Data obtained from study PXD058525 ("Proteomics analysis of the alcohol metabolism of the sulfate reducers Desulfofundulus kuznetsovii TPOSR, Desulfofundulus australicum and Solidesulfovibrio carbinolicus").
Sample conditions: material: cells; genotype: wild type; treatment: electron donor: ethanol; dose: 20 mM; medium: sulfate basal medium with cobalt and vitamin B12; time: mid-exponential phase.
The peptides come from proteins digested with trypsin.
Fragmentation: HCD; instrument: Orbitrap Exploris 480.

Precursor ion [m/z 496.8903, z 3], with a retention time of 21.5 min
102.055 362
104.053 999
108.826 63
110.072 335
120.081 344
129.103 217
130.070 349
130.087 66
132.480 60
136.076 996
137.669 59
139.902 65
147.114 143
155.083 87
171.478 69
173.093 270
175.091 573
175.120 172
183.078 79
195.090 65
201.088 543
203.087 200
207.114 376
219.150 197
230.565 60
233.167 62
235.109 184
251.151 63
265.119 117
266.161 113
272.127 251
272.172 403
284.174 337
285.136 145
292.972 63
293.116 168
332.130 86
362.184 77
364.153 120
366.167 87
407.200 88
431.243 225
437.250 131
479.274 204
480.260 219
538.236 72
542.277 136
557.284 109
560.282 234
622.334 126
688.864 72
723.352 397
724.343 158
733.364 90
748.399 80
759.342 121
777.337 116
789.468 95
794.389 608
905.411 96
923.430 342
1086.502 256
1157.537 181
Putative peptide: MAEAYEAYEFHK
How sure: near certain, 99%
Also possible: none found
Mods: none; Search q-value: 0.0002; Protein: Isoleucine--tRNA ligase (ileS, A0A4P6HQX8); Protein positions: 706-717; Order not fixed by the main ion series: M1-A2
Matched peaks: 147.114: y_1, 284.174: y_2, 431.243: y_3, 560.282: y_4, 723.352: y_5, 794.389: y_6, 923.430: y_7, 1086.502: y_8, 1157.537: y_9, 203.087: b_2, 332.130: b_3, 129.103: y_1-H2O, 130.087: y_1-NH3, 266.161: y_2-H2O, 542.277: y_4-H2O, 175.091: a_2, 173.093: int. AE-CO, 183.078: int. AE-H2O, 201.088: int. AE, 207.114: int. AY-CO, 235.109: int. AY, 265.119: int. YE-CO, 272.127: int. AEA, 285.136: int. FH, 293.116: int. YE, 364.153: int. EAY, 102.055: imm E, 104.053: imm M, 110.072: imm H, 120.081: imm F, 136.076: imm Y